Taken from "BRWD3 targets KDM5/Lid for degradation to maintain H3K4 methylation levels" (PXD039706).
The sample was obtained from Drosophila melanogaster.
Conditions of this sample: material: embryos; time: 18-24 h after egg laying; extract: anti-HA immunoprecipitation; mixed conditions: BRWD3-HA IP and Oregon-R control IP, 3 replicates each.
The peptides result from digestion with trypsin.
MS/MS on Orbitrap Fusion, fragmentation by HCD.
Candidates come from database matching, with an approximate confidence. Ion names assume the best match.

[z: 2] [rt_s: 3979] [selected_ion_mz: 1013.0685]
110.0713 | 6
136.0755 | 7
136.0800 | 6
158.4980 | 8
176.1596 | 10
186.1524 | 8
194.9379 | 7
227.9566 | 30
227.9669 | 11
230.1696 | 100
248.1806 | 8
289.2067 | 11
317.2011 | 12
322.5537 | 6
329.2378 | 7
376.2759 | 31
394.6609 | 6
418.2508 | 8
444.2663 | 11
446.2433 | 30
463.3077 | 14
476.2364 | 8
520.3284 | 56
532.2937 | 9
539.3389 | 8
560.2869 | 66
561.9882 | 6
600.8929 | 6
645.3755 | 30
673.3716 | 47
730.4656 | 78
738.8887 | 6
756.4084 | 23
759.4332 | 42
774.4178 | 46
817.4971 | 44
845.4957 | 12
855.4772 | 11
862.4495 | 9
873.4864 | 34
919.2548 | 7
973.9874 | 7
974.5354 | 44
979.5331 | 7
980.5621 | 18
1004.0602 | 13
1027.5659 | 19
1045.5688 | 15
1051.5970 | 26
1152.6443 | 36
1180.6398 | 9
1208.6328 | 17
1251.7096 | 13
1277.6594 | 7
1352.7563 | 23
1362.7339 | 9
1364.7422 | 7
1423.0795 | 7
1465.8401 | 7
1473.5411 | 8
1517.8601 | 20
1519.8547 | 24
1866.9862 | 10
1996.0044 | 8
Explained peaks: 376.28 = y1, 463.31 = y2, 520.33 = y3, 730.47 = y5, 817.50 = y6, 980.56 = y7, 1051.60 = y8, 1152.64 = y9, 1251.71 = y10, 1352.76 = y11, 1465.84 = y12, 317.20 = b1, 446.24 = b2, 560.29 = b3, 673.37 = b4, 774.42 = b5, 873.49 = b6, 974.54 = b7, 1045.57 = b8, 1208.63 = b9, 756.41 = b5-H2O, 855.48 = b6-H2O, 1027.57 = b8-H2O, 1277.66 = b10-H2O, 289.21 = a1, 418.25 = a2, 532.29 = a3, 645.38 = a4, 845.50 = a6, 1180.64 = a9, 1004.06 = p-H2O(2+), 136.08 = Imm-Y, 230.17 = tag ion
Ranked matches:
1. [+229.1629]-SENITVTAYSPLGSK[+229.1629] | confident
Calculated mass: 2024.1196 Da
Explained intensity: 74%
Species: Drosophila melanogaster
Observed mass: 2024.122 Da
Order not shown by the fragments: P11-L12